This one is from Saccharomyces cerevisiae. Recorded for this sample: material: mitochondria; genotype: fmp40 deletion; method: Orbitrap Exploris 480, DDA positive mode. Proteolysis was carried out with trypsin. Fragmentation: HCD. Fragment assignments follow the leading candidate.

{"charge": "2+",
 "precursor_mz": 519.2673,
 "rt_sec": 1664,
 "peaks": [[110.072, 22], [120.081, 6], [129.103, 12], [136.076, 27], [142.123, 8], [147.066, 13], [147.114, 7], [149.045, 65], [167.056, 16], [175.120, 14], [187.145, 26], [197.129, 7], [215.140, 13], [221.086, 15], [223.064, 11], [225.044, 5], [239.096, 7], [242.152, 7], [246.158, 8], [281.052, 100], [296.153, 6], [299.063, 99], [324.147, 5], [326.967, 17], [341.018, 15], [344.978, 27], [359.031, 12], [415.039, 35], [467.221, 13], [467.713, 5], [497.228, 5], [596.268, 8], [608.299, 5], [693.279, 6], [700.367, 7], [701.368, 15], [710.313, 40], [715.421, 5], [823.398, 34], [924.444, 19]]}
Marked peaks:
m/z 175.120: y1 +R
m/z 596.268: y4 +EYE
m/z 710.313: y5 +N
m/z 823.398: y6 +I
m/z 924.444: y7 +T
m/z 215.140: b2 +LT
m/z 693.279: y5-NH3
m/z 197.129: b2-H2O
m/z 187.145: a2
m/z 136.076: immonium Y
Best match: LTINEYER
ID confidence: very strong
Competing matches: none
PTMs: none; Formula: C45H72N12O16; Share of listed intensity explained: 25%; Bonds covered: 5 of 7; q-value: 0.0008; Protein's organism: Saccharomyces cerevisiae; Order not shown by the fragments: E5-E7